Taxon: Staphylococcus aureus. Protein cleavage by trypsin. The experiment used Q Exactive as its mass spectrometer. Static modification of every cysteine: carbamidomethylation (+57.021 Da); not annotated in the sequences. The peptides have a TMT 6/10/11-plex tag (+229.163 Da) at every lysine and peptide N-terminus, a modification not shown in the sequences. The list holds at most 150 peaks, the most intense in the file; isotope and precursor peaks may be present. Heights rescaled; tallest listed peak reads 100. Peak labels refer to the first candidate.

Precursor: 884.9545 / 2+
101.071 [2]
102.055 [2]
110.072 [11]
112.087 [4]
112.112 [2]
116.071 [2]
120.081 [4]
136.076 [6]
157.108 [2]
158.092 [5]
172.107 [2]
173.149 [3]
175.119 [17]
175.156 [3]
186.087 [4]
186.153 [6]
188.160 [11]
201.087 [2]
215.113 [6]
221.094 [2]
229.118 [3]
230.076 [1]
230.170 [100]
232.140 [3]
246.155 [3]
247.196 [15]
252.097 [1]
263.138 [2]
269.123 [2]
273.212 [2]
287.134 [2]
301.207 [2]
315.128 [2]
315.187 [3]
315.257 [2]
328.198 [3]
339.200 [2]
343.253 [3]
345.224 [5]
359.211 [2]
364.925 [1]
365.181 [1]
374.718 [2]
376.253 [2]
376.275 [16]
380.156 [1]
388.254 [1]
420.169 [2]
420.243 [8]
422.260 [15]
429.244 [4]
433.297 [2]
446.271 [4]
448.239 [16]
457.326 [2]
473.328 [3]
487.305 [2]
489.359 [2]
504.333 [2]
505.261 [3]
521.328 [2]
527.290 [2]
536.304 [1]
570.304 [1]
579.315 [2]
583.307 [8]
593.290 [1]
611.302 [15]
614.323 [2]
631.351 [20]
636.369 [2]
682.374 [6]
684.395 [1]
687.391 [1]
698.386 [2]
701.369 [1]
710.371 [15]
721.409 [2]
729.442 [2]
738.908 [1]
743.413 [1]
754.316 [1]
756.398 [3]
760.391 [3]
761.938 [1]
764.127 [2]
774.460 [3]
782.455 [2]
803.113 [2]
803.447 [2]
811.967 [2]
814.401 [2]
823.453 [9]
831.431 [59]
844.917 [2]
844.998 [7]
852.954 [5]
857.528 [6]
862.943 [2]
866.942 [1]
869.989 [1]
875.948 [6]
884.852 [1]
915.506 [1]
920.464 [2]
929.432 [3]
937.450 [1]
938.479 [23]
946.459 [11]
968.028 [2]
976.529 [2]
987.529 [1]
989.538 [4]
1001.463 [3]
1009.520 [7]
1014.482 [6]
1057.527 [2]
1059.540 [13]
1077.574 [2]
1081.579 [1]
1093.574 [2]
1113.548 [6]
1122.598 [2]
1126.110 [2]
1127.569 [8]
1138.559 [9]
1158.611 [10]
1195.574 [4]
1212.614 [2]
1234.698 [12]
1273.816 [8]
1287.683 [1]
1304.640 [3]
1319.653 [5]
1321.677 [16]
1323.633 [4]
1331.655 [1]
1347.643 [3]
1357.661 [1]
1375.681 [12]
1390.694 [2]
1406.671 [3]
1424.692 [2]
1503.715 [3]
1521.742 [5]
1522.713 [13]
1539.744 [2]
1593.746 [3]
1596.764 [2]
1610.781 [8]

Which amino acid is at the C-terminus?
Arginine (R).

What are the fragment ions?
175.12 (y1), 232.14 (y2), 345.22 (y3), 446.27 (y4), 631.35 (y6), 760.39 (y7), 831.43 (y8), 946.46 (y9), 1059.54 (y10), 1158.61 (y11), 1321.68 (y12), 448.24 (b1), 611.30 (b2), 710.37 (b3), 823.45 (b4), 938.48 (b5), 1009.52 (b6), 1138.56 (b7), 1195.57 (b8), 1323.63 (b9), 1424.69 (b10), 157.11 (y1-H2O), 158.09 (y1-NH3), 215.11 (y2-NH3), 328.20 (y3-NH3), 429.24 (y4-NH3), 614.32 (y6-NH3), 814.40 (y8-NH3), 929.43 (y9-NH3), 1304.64 (y12-NH3), 593.29 (b2-H2O), 920.46 (b5-H2O), 1406.67 (b10-H2O), 420.24 (a1), 583.31 (a2), 682.37 (a3), 875.95 (prec-H2O^2+), 186.09 (internal GQ), 201.09 (internal AE), 229.12 (internal ID), 263.14 (internal YV), 269.12 (internal GQT-H2O), 287.13 (internal GQT), 315.13 (internal EGQ), 101.07 (Q immonium), 102.06 (E immonium), 112.09 (R-NH3 immonium), 136.08 (Y immonium), 230.17 (whole tag)

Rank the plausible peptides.
W(diox)YVIDAEGQTLGR
Estimated probability: 90%
Competing matches: none

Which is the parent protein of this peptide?
Large ribosomal subunit protein uL13 (rplM, Q99S51), residues 16 to 28.

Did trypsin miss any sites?
No, none.

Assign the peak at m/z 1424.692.
That's b10 at m/z 1424.692, in other words the first 10 residues (WYVIDAEGQT), charge 1+.

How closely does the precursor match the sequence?
The calculated value is m/z 884.9570, and the resulting error is -2.8 ppm.